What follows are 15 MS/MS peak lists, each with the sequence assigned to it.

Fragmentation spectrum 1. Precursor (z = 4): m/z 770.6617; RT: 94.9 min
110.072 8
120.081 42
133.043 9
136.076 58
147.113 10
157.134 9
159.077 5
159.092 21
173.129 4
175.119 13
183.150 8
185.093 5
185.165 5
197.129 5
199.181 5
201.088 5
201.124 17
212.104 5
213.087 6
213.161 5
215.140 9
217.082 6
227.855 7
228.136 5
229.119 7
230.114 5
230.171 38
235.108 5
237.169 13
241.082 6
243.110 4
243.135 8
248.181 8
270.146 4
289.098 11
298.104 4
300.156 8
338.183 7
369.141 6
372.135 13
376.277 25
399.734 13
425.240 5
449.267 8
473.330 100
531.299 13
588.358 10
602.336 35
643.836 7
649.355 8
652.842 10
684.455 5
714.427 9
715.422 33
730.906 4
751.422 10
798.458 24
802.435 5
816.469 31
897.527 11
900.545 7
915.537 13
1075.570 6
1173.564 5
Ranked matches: {"(tmt)-ETAAITVC(cam)QTLLEEGAALDIYDPK(tmt)": "90%"}
Fragment ions: y1 (376.277) | y2 (473.330) | y2^2 (237.169) | y3 (588.358) | y4 (751.422) | b3 (531.299) | b4 (602.336) | b5 (715.422) | b6 (816.469) | b7 (915.537) | b8 (1075.570) | b6-18 (798.458) | b7-18 (897.527) | internal TV-28 (173.129) | internal DP-28 (185.093) | internal IT-18 (197.129) | internal TV (201.124) | internal QT-18 (212.104) | internal DP (213.087) | internal IT (215.140) | internal LD (229.119) | internal QT (230.114) | internal LE (243.135) | internal C(cam)Q (289.098) | internal ALD (300.156) | C(cam) immonium (133.043) | Y immonium (136.076) | tag ion (230.171)

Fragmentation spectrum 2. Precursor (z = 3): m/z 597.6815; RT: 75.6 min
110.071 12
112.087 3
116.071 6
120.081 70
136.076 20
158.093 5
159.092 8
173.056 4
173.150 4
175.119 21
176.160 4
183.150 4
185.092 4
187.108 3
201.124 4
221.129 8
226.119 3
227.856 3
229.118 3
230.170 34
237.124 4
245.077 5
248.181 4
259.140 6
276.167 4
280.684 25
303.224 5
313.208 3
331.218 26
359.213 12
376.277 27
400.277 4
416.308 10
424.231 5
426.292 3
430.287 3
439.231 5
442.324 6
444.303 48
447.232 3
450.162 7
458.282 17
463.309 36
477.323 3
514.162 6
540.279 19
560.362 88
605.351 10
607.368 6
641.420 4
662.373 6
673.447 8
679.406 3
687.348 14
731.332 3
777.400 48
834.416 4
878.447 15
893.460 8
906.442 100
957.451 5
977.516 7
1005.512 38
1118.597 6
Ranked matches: {"(tmt)-EVFGDEVLLPSK(tmt)": "99%"}
Fragment ions: y1 (376.277) | y2 (463.309) | y3 (560.362) | y3^2 (280.684) | y4 (673.447) | b1 (359.213) | b2 (458.282) | b3 (605.351) | b4 (662.373) | b5 (777.400) | b6 (906.442) | b7 (1005.512) | b8 (1118.597) | a1 (331.218) | a2 (430.287) | a6 (878.447) | a7 (977.516) | internal GD (173.056) | internal PS (185.092) | internal EV-28 (201.124) | internal EV (229.118) | internal DE (245.077) | F immonium (120.081) | tag ion (230.170)

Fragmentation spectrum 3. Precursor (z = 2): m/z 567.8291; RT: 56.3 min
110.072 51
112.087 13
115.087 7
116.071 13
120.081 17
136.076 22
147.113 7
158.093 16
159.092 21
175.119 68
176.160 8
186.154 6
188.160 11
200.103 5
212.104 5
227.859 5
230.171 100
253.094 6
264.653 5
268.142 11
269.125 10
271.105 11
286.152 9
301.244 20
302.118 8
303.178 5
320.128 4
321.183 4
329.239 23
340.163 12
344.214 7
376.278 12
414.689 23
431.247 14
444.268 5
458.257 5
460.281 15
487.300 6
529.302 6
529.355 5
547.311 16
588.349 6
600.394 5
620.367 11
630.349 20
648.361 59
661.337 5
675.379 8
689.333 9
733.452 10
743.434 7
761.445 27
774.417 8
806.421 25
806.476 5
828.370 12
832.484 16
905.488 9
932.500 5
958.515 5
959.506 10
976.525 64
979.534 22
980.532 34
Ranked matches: {"(tmt)-VMSTLAQR": "99%"}
Fragment ions: y1 (175.119) | y2 (303.178) | y4 (487.300) | y5 (588.349) | y6 (675.379) | y7 (806.421) | b1 (329.239) | b2 (460.281) | b3 (547.311) | b4 (648.361) | b5 (761.445) | b6 (832.484) | y1-17 (158.093) | y2-17 (286.152) | b3-18 (529.302) | b4-18 (630.349) | b5-18 (743.434) | a1 (301.244) | a4 (620.367) | a5 (733.452) | internal MST-18 (302.118) | internal MST (320.128) | R-17 immonium (112.087) | tag ion (230.171)

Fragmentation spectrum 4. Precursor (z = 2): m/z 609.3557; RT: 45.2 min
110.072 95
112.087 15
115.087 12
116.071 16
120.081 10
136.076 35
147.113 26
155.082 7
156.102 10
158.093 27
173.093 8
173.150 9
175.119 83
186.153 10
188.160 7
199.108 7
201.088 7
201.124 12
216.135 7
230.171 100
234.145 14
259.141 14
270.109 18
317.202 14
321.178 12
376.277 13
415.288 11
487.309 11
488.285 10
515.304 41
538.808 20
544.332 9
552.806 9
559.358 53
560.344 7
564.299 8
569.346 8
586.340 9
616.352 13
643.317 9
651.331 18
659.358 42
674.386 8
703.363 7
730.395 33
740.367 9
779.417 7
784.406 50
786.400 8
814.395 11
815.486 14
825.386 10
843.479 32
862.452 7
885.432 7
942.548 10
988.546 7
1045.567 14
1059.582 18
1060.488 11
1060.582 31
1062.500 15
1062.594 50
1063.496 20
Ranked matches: {"(tmt)-SLNDAISLR": "99%"}
Fragment ions: y1 (175.119) | y5 (559.358) | y6 (674.386) | b1 (317.202) | b3 (544.332) | b4 (659.358) | b5 (730.395) | b6 (843.479) | y1-17 (158.093) | a6 (815.486) | R-17 immonium (112.087) | tag ion (230.171)

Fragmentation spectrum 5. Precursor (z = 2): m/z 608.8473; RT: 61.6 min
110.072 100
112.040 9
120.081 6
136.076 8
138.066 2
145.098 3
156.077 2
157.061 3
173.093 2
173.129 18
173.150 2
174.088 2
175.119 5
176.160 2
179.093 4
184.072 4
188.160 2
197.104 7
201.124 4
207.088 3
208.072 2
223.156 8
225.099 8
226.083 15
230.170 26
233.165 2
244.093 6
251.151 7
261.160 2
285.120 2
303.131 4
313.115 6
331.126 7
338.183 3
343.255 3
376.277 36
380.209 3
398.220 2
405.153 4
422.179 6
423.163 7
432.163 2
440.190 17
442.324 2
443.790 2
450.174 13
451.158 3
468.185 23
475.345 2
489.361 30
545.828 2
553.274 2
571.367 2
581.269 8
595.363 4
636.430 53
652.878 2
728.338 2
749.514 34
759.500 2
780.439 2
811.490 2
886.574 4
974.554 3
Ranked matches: {"(ac)-SNSHLFLK(tmt)": "99%"}
Fragment ions: y1 (376.277) | y2 (489.361) | y3 (636.430) | y4 (749.514) | y5 (886.574) | y5^2 (443.790) | b2 (244.093) | b3 (331.126) | b4 (468.185) | b5 (581.269) | b6 (728.338) | b2-18 (226.083) | b3-18 (313.115) | b4-18 (450.174) | b4-17 (451.158) | a3 (303.131) | a4 (440.190) | a5 (553.274) | internal SH-28 (197.104) | internal SH-18 (207.088) | internal HL-28 (223.156) | internal SH (225.099) | internal LF-28 (233.165) | internal HL (251.151) | internal LF (261.160) | internal SHL (338.183) | internal HLF (398.220) | H immonium (110.072) | F immonium (120.081) | tag ion (230.170)

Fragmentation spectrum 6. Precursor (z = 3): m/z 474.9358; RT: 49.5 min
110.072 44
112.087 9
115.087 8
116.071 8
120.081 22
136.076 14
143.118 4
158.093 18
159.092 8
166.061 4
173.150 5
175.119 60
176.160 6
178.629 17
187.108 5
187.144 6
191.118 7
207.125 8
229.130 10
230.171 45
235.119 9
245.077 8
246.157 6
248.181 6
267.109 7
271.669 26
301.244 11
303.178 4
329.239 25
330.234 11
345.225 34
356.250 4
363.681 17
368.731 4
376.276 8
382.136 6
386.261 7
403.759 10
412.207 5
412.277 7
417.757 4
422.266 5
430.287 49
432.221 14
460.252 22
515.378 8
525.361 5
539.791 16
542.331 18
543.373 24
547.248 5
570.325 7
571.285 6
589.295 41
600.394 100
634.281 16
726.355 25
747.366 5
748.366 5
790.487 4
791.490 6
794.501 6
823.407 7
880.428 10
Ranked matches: {"(tmt)-VTLGPHEDVAR": "99%"}
Fragment ions: y1 (175.119) | y2 (246.157) | y3 (345.225) | y4 (460.252) | y5 (589.295) | y6 (726.355) | y6^2 (363.681) | y7 (823.407) | y7^2 (412.207) | y8 (880.428) | b1 (329.239) | b2 (430.287) | b3 (543.373) | b4 (600.394) | b6^2 (417.757) | b8^2 (539.791) | y1-17 (158.093) | y2-17 (229.130) | y5-18 (571.285) | b2-18 (412.277) | b3-18 (525.361) | a1 (301.244) | a3 (515.378) | internal PH-28 (207.125) | internal PH (235.119) | internal ED (245.077) | internal HE (267.109) | internal HED (382.136) | H immonium (110.072) | R-17 immonium (112.087) | tag ion (230.171)

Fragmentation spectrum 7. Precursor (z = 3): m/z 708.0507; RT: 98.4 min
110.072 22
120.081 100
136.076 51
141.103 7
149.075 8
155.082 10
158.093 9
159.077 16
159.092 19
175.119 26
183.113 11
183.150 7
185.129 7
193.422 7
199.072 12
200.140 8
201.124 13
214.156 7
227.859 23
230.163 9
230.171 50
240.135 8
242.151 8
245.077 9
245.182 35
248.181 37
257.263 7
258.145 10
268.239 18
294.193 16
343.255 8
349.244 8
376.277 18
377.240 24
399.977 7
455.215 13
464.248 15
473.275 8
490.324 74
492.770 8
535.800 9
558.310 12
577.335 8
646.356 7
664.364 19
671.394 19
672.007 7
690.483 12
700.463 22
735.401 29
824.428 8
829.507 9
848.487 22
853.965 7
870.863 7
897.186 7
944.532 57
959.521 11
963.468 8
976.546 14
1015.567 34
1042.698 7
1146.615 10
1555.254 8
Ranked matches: {"(tmt)-FLPLEDAMQLASLSTTR": "99%"}
Fragment ions: y1 (175.119) | y4 (464.248) | y5 (577.335) | y6 (664.364) | y7 (735.401) | y8 (848.487) | y9 (976.546) | b1 (377.240) | b2 (490.324) | b4 (700.463) | b5 (829.507) | b6 (944.532) | b7 (1015.567) | b8 (1146.615) | y1-17 (158.093) | y6-18 (646.356) | y9-17 (959.521) | a1 (349.244) | internal AS (159.077) | internal SL-18 (183.113) | internal LA (185.129) | internal SL (201.124) | internal QL-28 (214.156) | internal QL (242.151) | internal ED (245.077) | internal PLED (455.215) | F immonium (120.081) | tag ion (230.171)

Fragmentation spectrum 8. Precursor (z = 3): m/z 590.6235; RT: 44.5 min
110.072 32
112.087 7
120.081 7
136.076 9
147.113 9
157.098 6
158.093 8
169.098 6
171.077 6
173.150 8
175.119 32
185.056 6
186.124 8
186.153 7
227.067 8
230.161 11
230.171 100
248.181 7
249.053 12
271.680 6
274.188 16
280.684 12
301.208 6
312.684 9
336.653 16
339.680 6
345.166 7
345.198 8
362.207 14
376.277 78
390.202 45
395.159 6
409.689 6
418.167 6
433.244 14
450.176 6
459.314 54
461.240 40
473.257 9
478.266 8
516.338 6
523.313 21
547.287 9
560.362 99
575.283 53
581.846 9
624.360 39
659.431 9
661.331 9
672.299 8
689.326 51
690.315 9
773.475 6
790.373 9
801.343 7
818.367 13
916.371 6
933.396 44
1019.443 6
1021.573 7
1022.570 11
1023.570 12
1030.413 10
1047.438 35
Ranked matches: {"(tmt)-C(cam)ANNEDNVTM(ox)K(tmt)": "99%"}
Fragment ions: y1 (376.277) | y2 (523.313) | y3 (624.360) | y3^2 (312.684) | b1 (390.202) | b2 (461.240) | b3 (575.283) | b4 (689.326) | b5 (818.367) | b6 (933.396) | b7 (1047.438) | y2-64 (459.314) | y3-64 (560.362) | y3-64^2 (280.684) | y4-64 (659.431) | y5-64 (773.475) | b4-17 (672.299) | b5-17 (801.343) | b6-17 (916.371) | b7-17 (1030.413) | a1 (362.207) | a2 (433.244) | a3 (547.287) | a4 (661.331) | a5 (790.373) | a7 (1019.443) | tag ion (230.171)

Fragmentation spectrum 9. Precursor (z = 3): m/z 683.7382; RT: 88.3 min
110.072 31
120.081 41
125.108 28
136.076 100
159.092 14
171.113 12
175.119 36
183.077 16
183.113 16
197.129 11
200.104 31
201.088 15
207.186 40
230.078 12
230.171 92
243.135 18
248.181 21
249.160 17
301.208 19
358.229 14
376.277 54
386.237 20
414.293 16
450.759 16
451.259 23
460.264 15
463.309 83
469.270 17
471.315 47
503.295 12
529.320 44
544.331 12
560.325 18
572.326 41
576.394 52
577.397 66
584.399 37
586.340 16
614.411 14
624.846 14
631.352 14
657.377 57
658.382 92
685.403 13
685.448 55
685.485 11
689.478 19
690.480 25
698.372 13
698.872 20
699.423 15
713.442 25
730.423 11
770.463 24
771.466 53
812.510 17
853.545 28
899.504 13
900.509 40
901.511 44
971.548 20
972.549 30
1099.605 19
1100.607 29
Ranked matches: {"(tmt)-ALDQLEAQVYILSK(tmt)": "99%"}
Fragment ions: y1 (376.277) | y2 (463.309) | y3 (576.394) | y4 (689.478) | b1 (301.208) | b2 (414.293) | b3 (529.320) | b4 (657.377) | b5 (770.463) | b6 (899.504) | Y immonium (136.076) | tag ion (230.171)

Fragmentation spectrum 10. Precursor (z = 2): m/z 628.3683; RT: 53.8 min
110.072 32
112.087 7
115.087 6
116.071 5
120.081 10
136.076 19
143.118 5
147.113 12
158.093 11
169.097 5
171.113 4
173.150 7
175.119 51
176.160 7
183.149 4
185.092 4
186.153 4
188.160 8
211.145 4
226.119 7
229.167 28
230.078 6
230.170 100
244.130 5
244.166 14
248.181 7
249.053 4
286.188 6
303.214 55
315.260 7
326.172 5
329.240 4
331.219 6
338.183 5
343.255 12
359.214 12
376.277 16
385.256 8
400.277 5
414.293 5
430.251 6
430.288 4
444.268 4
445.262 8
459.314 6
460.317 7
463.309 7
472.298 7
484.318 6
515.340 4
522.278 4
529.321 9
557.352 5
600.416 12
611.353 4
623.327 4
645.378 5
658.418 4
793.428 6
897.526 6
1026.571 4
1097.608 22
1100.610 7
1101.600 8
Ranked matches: {"(tmt)-EYTSGLK(tmt)": "90%"}
Fragment ions: y1 (376.277) | y6 (897.526) | b1 (359.214) | b2 (522.278) | b3 (623.327) | a1 (331.219) | Y immonium (136.076) | tag ion (230.170)

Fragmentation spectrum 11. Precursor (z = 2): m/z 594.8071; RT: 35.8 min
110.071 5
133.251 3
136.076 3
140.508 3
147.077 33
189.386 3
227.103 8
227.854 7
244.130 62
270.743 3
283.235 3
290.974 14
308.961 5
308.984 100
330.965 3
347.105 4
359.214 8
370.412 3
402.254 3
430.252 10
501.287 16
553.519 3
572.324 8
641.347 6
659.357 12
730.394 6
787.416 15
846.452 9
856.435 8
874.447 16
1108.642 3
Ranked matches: {"(tmt)-EAAASAGSAPQ": "99%"}
Fragment ions: y1 (147.077) | y2 (244.130) | b1 (359.214) | b2 (430.252) | b3 (501.287) | b4 (572.324) | b5 (659.357) | b6 (730.394) | b7 (787.416) | b8 (874.447) | y2-17 (227.103) | b5-18 (641.347) | b8-18 (856.435) | a2 (402.254) | a8 (846.452)

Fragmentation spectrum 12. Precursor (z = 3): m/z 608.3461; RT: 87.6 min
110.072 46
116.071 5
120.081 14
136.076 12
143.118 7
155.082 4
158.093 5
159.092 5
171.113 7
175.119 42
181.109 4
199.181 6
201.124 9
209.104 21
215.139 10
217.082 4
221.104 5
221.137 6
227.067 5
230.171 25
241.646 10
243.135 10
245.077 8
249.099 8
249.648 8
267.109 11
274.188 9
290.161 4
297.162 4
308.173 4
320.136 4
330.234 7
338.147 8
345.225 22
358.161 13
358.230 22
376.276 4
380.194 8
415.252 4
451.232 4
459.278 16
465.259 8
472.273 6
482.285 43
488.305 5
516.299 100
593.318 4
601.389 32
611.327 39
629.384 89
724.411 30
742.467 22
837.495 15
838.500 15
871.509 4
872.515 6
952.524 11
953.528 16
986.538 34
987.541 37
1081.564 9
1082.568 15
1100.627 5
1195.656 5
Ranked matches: {"(tmt)-QTGILEDLLEHAVR": "99%"}
Fragment ions: y1 (175.119) | y2 (274.188) | y3 (345.225) | y4 (482.285) | y4^2 (241.646) | y5 (611.327) | y6 (724.411) | y7 (837.495) | y8 (952.524) | y9 (1081.564) | b1 (358.230) | b2 (459.278) | b3 (516.299) | b4 (629.384) | b5 (742.467) | b6 (871.509) | b7 (986.538) | y1-17 (158.093) | y4-17 (465.259) | y5-18 (593.318) | y5-18^2 (297.162) | a1 (330.234) | a3 (488.305) | a4 (601.389) | internal GI-28 (143.118) | internal GI (171.113) | internal HA-28 (181.109) | internal HA (209.104) | internal LE-28 (215.139) | internal ED-28 (217.082) | internal ED-18 (227.067) | internal LE (243.135) | internal ED (245.077) | internal EH-18 (249.099) | internal EH (267.109) | internal HAV (308.173) | internal EHA-18 (320.136) | internal EHA (338.147) | internal LED (358.161) | internal LEH (380.194) | internal LEHA (451.232) | H immonium (110.072) | tag ion (230.171) | y7 13C (838.500) | b7 13C (987.541)

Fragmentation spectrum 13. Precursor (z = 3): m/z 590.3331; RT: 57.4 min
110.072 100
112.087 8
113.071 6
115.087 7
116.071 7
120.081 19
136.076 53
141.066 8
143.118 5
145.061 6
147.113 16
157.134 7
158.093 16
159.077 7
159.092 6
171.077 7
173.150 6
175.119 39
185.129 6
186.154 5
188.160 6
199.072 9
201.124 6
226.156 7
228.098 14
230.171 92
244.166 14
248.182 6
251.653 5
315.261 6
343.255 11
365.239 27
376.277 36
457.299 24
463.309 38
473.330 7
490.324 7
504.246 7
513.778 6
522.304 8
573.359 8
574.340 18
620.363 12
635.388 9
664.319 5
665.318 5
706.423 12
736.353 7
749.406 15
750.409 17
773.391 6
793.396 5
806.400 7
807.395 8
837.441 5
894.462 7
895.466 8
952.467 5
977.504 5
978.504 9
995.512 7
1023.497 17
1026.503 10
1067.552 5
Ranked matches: {"(tmt)-INYESGTAIQSK(tmt)": "99%"}
Fragment ions: y1 (376.277) | y2 (463.309) | b1 (343.255) | b2 (457.299) | b3 (620.363) | b4 (749.406) | y3-18 (573.359) | y3-17 (574.340) | a1 (315.261) | Y immonium (136.076) | tag ion (230.171)

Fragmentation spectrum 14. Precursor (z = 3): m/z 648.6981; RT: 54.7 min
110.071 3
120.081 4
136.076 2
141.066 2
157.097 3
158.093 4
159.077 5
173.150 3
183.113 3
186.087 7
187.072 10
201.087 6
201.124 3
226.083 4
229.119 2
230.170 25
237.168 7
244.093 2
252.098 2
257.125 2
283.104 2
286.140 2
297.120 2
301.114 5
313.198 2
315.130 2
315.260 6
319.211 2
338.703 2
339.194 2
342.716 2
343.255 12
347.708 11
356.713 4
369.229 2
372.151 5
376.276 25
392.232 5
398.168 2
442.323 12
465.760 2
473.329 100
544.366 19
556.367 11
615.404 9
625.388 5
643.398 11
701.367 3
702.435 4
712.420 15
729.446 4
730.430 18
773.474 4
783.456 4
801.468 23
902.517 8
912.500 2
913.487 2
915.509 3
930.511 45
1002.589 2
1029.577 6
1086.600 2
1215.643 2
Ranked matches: {"(tmt)-IVNSSAEVGENAAPK(tmt)": "99%"}
Fragment ions: y1 (376.276) | y2 (473.329) | y2^2 (237.168) | y3 (544.366) | y4 (615.404) | y5 (729.446) | y7 (915.509) | b1 (343.255) | b2 (442.323) | b3 (556.367) | b4 (643.398) | b5 (730.430) | b6 (801.468) | b7 (930.511) | b8 (1029.577) | b9 (1086.600) | b10 (1215.643) | y5-17^2 (356.713) | b4-18 (625.388) | b5-18 (712.420) | b6-18 (783.456) | b7-18 (912.500) | b7-17 (913.487) | a1 (315.260) | a5 (702.435) | a6 (773.474) | a7 (902.517) | internal SA-18 (141.066) | internal VG (157.097) | internal NA-28 (158.093) | internal SA (159.077) | internal NA (186.087) | internal GE (187.072) | internal AE (201.087) | internal EV-28 (201.124) | internal EN-18 (226.083) | internal EV (229.119) | internal EN (244.093) | internal NAA (257.125) | internal GEN-18 (283.104) | internal EVG (286.140) | internal ENA-18 (297.120) | internal GEN (301.114) | internal ENA (315.130) | internal GENA (372.151) | tag ion (230.170)

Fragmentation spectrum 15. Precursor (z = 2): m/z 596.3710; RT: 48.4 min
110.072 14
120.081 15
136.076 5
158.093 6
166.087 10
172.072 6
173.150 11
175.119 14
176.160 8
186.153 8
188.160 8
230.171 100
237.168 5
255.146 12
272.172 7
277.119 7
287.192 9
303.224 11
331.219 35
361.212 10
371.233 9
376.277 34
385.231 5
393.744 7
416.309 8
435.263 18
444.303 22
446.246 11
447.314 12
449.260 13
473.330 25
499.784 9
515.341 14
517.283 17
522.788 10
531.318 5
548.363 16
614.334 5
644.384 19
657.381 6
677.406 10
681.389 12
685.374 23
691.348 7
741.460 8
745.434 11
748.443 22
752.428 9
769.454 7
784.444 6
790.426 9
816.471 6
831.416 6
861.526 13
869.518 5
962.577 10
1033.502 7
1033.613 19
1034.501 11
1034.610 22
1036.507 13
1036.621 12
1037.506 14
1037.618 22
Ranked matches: {"(tmt)-TIAETAK(tmt)": "95%"}
Fragment ions: y1 (376.277) | y2 (447.314) | y3 (548.363) | y4 (677.406) | y5 (748.443) | y6 (861.526) | b1 (331.219) | b2 (444.303) | b3 (515.341) | b4 (644.384) | b5 (745.434) | b6 (816.471) | a1 (303.224) | a2 (416.309) | tag ion (230.171)

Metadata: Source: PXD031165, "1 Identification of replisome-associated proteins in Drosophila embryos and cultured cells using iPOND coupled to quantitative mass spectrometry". This sample is of Drosophila melanogaster origin. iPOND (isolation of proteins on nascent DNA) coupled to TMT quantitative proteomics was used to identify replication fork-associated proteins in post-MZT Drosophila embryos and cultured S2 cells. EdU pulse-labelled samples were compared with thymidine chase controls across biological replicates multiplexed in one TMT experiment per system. Digestion was done with trypsin. The spectra were recorded with HCD fragmentation.